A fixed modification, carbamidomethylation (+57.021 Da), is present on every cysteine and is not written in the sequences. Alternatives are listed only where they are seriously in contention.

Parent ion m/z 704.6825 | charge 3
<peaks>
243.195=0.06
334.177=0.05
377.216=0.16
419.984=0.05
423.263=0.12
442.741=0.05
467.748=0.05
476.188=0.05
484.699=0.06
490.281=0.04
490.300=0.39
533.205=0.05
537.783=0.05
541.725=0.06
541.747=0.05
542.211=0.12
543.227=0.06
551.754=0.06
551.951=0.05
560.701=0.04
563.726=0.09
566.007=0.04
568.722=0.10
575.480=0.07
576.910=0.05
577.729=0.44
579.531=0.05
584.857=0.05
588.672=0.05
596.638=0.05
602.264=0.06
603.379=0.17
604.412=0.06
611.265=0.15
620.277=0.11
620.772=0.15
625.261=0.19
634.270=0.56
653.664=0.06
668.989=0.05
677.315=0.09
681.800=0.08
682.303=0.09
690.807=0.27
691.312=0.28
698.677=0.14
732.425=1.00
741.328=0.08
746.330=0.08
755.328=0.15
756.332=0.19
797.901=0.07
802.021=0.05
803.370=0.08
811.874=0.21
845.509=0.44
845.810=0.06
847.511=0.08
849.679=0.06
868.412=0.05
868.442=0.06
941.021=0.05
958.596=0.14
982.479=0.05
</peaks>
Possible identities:
* SM[+15.9949]KGM[+15.9949]GTNEDALIEILTTR (fairly confident, 90%)
Modified residues: oxidation on M2 and oxidation on M5; Elemental formula: C86H150N24O33S2; Calculated monoisotopic mass: 2111.0239 Da; Matched intensity: 68%; Cleavages seen: 8 of 18
Assignments: 377.216 = y3 | 423.263 = y7²⁺ | 476.188 = b9-NH3²⁺ | 484.699 = b9²⁺ | 490.300 = y4 | 533.205 = b10-H2O²⁺ | 542.211 = b10²⁺ | 568.722 = b11-H2O²⁺ | 577.729 = b11²⁺ | 603.379 = y5 | 625.261 = b12-H2O²⁺ | 634.270 = b12²⁺ | 681.800 = b13-H2O²⁺ | 682.303 = b13-NH3²⁺ | 690.807 = b13²⁺ | 691.312 = b13²⁺ iso1 | 698.677 = precursor-H2O³⁺ | 732.425 = y6 | 746.330 = b14-H2O²⁺ | 755.328 = b14²⁺ | 803.370 = b15-NH3²⁺ | 811.874 = b15²⁺ | 845.509 = y7 | 868.412 = b16²⁺ | 958.596 = y8

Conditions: The sample is from Bos taurus. The sample: material: feces; setting: rewilded free-ranging herd, forest and coastal foraging; extract: microbial cell protein, in-gel tryptic digest. Protease for the digest: trypsin. Instrument | timsTOF Pro.